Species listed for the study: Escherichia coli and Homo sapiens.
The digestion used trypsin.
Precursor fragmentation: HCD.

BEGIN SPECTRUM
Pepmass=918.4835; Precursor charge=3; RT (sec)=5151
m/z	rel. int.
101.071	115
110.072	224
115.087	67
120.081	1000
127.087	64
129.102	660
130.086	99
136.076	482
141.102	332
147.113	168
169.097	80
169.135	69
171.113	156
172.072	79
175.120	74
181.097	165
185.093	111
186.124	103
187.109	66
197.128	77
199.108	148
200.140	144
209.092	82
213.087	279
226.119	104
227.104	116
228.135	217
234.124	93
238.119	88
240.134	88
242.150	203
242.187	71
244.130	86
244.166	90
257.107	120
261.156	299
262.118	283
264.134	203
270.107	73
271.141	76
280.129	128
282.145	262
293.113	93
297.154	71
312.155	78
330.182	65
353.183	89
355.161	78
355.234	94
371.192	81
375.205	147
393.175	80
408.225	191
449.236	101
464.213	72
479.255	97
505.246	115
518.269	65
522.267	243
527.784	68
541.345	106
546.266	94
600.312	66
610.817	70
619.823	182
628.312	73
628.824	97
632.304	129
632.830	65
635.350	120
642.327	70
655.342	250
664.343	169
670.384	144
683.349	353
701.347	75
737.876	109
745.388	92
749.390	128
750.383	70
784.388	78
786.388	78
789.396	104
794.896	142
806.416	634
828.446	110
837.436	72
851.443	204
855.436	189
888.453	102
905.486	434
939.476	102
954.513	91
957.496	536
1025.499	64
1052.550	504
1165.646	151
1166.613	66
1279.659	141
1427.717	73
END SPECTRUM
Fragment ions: 147.11: y(1)+ +K, 261.16: y(2)+ +N, 408.23: y(3)+ +F, 522.27: y(4)+ +N, 635.35: y(5)+ +L, 749.39: y(6)+ +N, 375.21: y(6)++, 806.42: y(7)+ +G, 905.49: y(8)+ +V, 1052.55: y(9)+ +F, 1165.65: y(10)+ +L, 1279.66: y(11)+ +N, 186.12: b(1)+ +(cam)-K, 541.35: b(4)+ +QKV, 670.38: b(5)+ +E, 828.45: b(7)+ +GT, 957.50: b(8)+ +E, 479.26: b(8)++, 527.78: b(9)++ +P, 628.82: b(11)++ +TT, 664.34: b(12)++ +A, 737.88: b(13)++ +F, 794.90: b(14)++ +N, 851.44: b(15)++ +L, 129.10: y(1)-H2O+, 130.09: y(1)-NH3+, 244.13: y(2)-NH3+, 505.25: y(4)-NH3+, 789.40: y(7)-NH3+, 888.45: y(8)-NH3+, 518.27: y(9)-NH3++, 297.15: b(2)-NH3+, 939.48: b(8)-H2O+, 619.82: b(11)-H2O++, 655.34: b(12)-H2O++, 786.39: b(14)-NH3++, 171.11: int. PT-CO, 172.07: int. GN, 181.10: int. PT-H2O, 199.11: int. PT, 200.14: int. NL-CO, 209.09: int. EP-H2O, 227.10: int. EP, 228.14: int. NL, 234.12: int. FN-CO, 262.12: int. FN, 271.14: int. VGN, 371.19: int. PTTA, 632.30: int. PTTAFN, 101.07: immonium Q, 120.08: immonium F
Hits:
#1 (cam)-KQKVEGTEPTTAFNLFVGNLNFNK	70%
#2 K(cam)QKVEGTEPTTAFNLFVGNLNFNK	10%
#3 KQK(cam)VEGTEPTTAFNLFVGNLNFNK	5%
Species: Homo sapiens | Measured neutral mass: 2752.429 Da